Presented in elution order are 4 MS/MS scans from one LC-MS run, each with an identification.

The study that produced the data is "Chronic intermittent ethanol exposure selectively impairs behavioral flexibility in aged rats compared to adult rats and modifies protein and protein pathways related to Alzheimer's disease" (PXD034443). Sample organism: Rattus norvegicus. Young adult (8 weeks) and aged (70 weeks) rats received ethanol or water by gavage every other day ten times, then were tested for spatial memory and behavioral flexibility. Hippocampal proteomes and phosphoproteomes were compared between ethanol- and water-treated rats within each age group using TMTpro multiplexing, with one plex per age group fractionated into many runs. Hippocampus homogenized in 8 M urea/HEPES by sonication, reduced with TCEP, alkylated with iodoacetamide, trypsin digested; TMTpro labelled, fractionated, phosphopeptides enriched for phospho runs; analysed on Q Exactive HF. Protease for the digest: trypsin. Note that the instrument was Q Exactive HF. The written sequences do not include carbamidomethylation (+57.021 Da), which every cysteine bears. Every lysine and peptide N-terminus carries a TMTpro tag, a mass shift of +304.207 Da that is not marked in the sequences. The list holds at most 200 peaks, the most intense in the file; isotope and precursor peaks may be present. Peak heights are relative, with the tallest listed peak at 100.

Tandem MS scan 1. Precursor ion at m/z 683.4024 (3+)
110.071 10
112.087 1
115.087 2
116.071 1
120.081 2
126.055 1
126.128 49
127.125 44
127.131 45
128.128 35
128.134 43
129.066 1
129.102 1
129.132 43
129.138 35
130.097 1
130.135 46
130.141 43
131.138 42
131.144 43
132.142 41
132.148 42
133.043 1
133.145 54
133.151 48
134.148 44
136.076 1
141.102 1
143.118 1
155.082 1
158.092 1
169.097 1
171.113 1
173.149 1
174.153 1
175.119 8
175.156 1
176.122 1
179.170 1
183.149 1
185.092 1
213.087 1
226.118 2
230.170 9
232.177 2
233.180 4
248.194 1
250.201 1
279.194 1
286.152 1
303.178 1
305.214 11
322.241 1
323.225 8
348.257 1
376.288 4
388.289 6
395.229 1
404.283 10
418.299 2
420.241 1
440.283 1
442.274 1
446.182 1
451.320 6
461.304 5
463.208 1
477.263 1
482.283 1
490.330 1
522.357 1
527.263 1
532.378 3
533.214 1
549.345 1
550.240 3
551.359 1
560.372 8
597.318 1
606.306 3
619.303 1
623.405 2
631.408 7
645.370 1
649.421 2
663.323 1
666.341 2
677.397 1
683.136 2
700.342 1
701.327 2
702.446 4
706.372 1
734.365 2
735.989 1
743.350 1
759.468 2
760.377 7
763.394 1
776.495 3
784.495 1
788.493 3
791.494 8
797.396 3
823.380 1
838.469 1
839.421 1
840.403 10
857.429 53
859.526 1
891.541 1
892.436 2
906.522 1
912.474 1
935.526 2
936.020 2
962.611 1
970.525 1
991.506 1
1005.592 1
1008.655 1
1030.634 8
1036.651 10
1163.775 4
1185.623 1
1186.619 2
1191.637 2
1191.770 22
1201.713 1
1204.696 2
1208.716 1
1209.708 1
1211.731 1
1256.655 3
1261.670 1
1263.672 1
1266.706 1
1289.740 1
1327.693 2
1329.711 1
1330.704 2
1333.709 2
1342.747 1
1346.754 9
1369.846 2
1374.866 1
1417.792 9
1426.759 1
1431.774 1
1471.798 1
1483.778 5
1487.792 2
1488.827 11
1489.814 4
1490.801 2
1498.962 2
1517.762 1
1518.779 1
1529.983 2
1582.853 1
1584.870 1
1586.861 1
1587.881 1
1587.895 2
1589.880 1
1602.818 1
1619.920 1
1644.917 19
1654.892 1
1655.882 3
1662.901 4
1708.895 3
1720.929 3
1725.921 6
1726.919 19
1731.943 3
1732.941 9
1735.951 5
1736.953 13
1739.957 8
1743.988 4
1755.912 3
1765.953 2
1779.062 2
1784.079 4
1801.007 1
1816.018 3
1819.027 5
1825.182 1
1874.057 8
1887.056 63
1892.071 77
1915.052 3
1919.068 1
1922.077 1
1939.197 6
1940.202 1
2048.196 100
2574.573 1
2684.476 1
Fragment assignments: 112.087 imm. R-NH3; 126.128 tag reporter; 127.125 tag reporter; 127.131 tag reporter; 128.128 tag reporter; 128.134 tag reporter; 129.132 tag reporter; 129.138 tag reporter; 130.135 tag reporter; 130.141 tag reporter; 131.138 tag reporter; 131.144 tag reporter; 132.142 tag reporter; 132.148 tag reporter; 133.043 imm. C(cam); 133.145 tag reporter; 133.151 tag reporter; 134.148 tag reporter; 158.092 y1-NH3+; 175.119 y1+; 176.122 y1+ 13C; 286.152 y2-NH3+; 303.178 y2+; 305.214 intact tag; 376.288 a1+; 395.229 int(PPLS); 404.283 b1+; 446.182 y3-NH3+; 461.304 b2+; 463.208 y3+; 532.378 a3+; 533.214 y4-NH3+; 550.240 y4+; 560.372 b3+; 631.408 b4+; 645.370 y8++; 663.323 y5+; 677.397 p-H2O+++; 702.446 b5+; 743.350 y6-NH3+; 759.468 b6+; 760.377 y6+; 784.495 b11-H2O++; 839.421 y7-H2O+; 840.403 y7-NH3+; 857.429 y7+; 1163.775 a7+; 1191.770 b7+; 1289.740 y8+; 1346.754 y9+; 1417.792 y10+; 1471.798 y11-NH3+; 1488.827 y11+; 1498.962 b10+; 1587.895 y12+; 1644.917 y13+; 2048.196 p+
Sequence: VGVAAGKPPLSCQR, 0.99
Theoretical neutral mass: 2047.1858 Da | Protein match: Microtubule-actin crosslinking factor 1 (Macf1, M9MMM9)

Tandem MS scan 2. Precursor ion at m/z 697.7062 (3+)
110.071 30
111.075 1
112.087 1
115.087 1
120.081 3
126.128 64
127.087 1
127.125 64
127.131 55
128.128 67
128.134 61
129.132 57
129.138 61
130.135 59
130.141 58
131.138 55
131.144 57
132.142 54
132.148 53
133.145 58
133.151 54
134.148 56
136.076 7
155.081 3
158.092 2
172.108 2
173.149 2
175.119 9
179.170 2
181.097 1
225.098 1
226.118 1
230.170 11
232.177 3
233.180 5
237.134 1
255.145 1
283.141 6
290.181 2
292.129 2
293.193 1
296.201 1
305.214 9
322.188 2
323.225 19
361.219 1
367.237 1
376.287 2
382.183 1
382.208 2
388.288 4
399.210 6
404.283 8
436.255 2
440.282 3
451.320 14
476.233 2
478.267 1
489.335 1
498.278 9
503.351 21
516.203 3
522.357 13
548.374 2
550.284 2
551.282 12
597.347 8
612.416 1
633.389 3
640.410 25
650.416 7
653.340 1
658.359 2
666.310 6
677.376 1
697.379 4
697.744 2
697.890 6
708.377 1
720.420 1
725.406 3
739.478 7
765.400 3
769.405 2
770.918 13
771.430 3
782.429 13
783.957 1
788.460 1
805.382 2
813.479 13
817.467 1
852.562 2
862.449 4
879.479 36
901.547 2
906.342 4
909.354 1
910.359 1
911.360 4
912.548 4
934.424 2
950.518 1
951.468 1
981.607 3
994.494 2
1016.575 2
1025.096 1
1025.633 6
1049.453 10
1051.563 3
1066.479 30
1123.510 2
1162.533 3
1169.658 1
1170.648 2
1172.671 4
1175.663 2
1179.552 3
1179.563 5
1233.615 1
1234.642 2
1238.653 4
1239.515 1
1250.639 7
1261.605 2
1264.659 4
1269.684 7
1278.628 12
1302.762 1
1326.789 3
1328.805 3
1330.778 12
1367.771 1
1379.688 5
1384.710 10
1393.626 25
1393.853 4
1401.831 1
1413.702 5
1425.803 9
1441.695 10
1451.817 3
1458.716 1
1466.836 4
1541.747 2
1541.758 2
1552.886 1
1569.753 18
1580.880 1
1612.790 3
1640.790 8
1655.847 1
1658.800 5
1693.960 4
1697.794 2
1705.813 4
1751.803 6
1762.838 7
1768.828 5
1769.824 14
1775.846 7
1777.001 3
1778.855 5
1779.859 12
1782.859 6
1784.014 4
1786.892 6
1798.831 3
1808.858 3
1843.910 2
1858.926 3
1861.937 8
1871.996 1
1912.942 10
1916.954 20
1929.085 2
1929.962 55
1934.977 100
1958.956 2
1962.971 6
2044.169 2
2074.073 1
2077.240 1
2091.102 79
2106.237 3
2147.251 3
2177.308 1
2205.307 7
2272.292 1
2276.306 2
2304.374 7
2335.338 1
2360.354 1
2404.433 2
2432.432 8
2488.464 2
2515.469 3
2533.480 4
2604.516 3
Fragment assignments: 112.087 imm. R-NH3; 126.128 tag reporter; 127.125 tag reporter; 127.131 tag reporter; 128.128 tag reporter; 128.134 tag reporter; 129.132 tag reporter; 129.138 tag reporter; 130.135 tag reporter; 130.141 tag reporter; 131.138 tag reporter; 131.144 tag reporter; 132.142 tag reporter; 132.148 tag reporter; 133.145 tag reporter; 133.151 tag reporter; 134.148 tag reporter; 136.076 imm. Y; 305.214 intact tag; 436.255 b1+; 451.320 y1+; 476.233 b5++; 516.203 int(DDRE); 522.357 y2+; 551.282 b2+; 633.389 y3-NH3+; 650.416 y3+; 666.310 b3+; 770.918 y10++; 805.382 b4-NH3+; 813.479 y4+; 912.548 y5+; 934.424 b5-NH3+; 1025.633 y6+; 1049.453 b6-NH3+; 1066.479 b6+; 1162.533 b7-NH3+; 1179.563 b7+; 1250.639 a8+; 1261.605 b8-NH3+; 1278.628 b8+; 1413.702 a9+; 1425.803 y9+; 1441.695 b9+; 1541.758 a10+; 1569.753 b10+; 1612.790 a11+; 1640.790 b11+; 1655.847 y11+; 2091.102 p+
Sequence: MDDREDLVYQAK, 0.99
Theoretical neutral mass: 2090.0963 Da | Protein match: 14-3-3 protein epsilon (Ywhae, P62260)

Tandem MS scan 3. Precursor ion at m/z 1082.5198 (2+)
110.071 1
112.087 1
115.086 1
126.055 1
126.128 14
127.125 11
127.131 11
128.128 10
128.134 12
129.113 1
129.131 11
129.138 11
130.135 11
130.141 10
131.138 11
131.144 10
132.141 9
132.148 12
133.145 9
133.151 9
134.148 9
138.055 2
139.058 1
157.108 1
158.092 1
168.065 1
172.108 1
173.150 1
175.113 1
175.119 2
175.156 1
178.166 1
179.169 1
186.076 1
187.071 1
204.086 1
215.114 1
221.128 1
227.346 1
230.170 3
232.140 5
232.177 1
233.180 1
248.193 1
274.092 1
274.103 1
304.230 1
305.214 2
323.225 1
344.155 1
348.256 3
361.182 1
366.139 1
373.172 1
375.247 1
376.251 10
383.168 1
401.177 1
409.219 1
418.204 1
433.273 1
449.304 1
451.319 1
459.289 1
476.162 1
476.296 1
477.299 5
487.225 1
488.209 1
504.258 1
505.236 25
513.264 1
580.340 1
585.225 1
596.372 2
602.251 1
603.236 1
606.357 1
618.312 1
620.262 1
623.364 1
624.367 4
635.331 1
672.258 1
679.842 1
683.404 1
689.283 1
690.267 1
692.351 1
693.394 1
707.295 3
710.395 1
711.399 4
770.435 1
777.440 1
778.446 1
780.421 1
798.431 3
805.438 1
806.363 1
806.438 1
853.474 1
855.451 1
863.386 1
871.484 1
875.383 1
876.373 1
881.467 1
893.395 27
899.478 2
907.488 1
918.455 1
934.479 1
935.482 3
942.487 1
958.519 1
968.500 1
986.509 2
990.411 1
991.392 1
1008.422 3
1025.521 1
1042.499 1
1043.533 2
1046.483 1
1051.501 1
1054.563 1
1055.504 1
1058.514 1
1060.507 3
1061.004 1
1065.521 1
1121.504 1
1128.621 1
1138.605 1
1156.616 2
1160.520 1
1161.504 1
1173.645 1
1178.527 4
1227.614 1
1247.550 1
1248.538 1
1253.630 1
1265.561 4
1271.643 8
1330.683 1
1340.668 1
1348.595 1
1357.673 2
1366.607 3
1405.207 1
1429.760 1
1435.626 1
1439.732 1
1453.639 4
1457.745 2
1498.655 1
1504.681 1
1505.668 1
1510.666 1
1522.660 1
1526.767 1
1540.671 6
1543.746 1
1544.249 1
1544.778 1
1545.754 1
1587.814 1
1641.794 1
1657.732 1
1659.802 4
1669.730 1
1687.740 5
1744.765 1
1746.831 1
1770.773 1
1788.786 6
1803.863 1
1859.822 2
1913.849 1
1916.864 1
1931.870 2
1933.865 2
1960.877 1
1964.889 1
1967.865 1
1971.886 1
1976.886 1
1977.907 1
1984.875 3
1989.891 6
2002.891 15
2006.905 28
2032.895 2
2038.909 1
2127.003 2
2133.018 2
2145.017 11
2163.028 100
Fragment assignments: 112.087 imm. R-NH3; 126.128 tag reporter; 127.125 tag reporter; 127.131 tag reporter; 128.128 tag reporter; 128.134 tag reporter; 129.113 imm. R; 129.131 tag reporter; 129.138 tag reporter; 130.135 tag reporter; 130.141 tag reporter; 131.138 tag reporter; 131.144 tag reporter; 132.141 tag reporter; 132.148 tag reporter; 133.145 tag reporter; 133.151 tag reporter; 134.148 tag reporter; 157.108 y1-H2O+; 158.092 y1-NH3+; 175.119 y1+; 187.071 int(GE); 215.114 y2-NH3+; 232.140 y2+; 274.103 int(SGE); 305.214 intact tag; 344.155 y3-NH3+; 348.256 a1+; 361.182 y3+; 373.172 int(SGLD); 376.251 b1+; 401.177 y4-NH3+; 418.204 y4+; 449.304 a2+; 459.289 b2-H2O+; 477.299 b2+; 487.225 y5-H2O+; 488.209 y5-NH3+; 505.236 y5+; 596.372 a3+; 602.251 y6-H2O+; 603.236 y6-NH3+; 606.357 b3-H2O+; 620.262 y6+; 624.367 b3+; 683.404 a4+; 689.283 y7-H2O+; 690.267 y7-NH3+; 693.394 b4-H2O+; 707.295 y7+; 711.399 b4+; 770.435 a5+; 780.421 b5-H2O+; 798.431 b5+; 806.363 y8+; 871.484 a6+; 875.383 y9-H2O+; 876.373 y9-NH3+; 881.467 b6-H2O+; 893.395 y9+; 899.478 b6+; 958.519 a7+; 968.500 b7-H2O+; 986.509 b7+; 990.411 y10-H2O+; 991.392 y10-NH3+; 1008.422 y10+; 1025.521 b8-H2O+; 1043.533 b8+; 1121.504 y11+; 1128.621 a9+; 1138.605 b9-H2O+; 1156.616 b9+; 1160.520 y12-H2O+; 1161.504 y12-NH3+; 1178.527 y12+; 1247.550 y13-H2O+; 1248.538 y13-NH3+; 1253.630 b10-H2O+; 1265.561 y13+; 1271.643 b10+; 1340.668 b11-H2O+; 1348.595 y14-H2O+; 1366.607 y14+; 1435.626 y15-H2O+; 1439.732 b12-H2O+; 1453.639 y15+; 1457.745 b12+; 1522.660 y16-H2O+; 1526.767 b13-H2O+; 1540.671 y16+; 1544.778 b13+; 1641.794 b14-H2O+; 1659.802 b14+; 1669.730 y17-H2O+; 1687.740 y17+; 1746.831 b15+; 1770.773 y18-H2O+; 1788.786 y18+; 1803.863 b16+
Sequence: ATFSSTSGLDSVSDSGEGR, 0.99
Theoretical neutral mass: 2163.0252 Da

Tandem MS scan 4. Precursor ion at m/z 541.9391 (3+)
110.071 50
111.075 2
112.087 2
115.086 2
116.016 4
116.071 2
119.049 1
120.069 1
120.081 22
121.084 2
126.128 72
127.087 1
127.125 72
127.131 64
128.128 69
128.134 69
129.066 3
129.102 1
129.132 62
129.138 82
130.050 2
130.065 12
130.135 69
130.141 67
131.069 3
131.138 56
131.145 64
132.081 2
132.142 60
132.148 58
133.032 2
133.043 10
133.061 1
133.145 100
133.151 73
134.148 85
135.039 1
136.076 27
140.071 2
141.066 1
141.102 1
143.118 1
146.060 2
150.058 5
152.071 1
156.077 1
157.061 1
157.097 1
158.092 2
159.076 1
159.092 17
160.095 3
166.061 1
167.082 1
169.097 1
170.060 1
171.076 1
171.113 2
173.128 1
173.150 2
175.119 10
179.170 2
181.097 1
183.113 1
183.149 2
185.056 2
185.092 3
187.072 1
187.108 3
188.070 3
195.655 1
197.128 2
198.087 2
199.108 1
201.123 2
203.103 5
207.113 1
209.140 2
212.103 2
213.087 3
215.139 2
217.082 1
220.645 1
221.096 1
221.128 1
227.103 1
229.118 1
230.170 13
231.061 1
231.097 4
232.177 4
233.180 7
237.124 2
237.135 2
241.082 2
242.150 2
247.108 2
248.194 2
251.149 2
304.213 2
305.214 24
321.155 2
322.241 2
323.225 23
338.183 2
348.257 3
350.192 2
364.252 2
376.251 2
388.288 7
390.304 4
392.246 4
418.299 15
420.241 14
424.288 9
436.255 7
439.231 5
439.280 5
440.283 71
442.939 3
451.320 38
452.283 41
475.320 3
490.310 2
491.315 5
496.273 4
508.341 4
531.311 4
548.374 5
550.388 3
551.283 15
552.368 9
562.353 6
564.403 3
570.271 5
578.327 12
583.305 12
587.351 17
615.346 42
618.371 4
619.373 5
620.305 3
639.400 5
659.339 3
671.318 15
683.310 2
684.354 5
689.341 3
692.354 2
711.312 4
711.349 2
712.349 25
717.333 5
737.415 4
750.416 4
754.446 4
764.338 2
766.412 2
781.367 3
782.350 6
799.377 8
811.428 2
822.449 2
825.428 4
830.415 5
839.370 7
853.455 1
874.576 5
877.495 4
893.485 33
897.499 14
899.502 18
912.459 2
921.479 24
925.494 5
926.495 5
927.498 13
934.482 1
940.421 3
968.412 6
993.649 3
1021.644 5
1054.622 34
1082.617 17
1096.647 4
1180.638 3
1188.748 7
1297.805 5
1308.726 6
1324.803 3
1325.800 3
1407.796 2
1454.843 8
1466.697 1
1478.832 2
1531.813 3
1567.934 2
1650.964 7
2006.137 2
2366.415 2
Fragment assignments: 112.087 imm. R-NH3; 126.128 tag reporter; 127.125 tag reporter; 127.131 tag reporter; 128.128 tag reporter; 128.134 tag reporter; 129.132 tag reporter; 129.138 tag reporter; 130.135 tag reporter; 130.141 tag reporter; 131.138 tag reporter; 131.145 tag reporter; 132.142 tag reporter; 132.148 tag reporter; 133.145 tag reporter; 133.151 tag reporter; 134.148 tag reporter; 136.076 imm. Y; 158.092 y1-NH3+; 175.119 y1+; 305.214 intact tag; 321.155 y2-NH3+; 338.183 y2+; 392.246 a1+; 420.241 b1+; 439.231 y3+; 570.271 y4+; 583.305 b2+; 671.318 y5+; 684.354 a3+; 712.349 b3+; 781.367 y6-H2O+; 782.350 y6-NH3+; 799.377 y6+; 825.428 b4+; 912.459 y7+
Sequence: DYELQTMTYR, 0.90
Theoretical neutral mass: 1622.7935 Da | Protein match: Dystonin (Dst, A0A8I5ZQD4)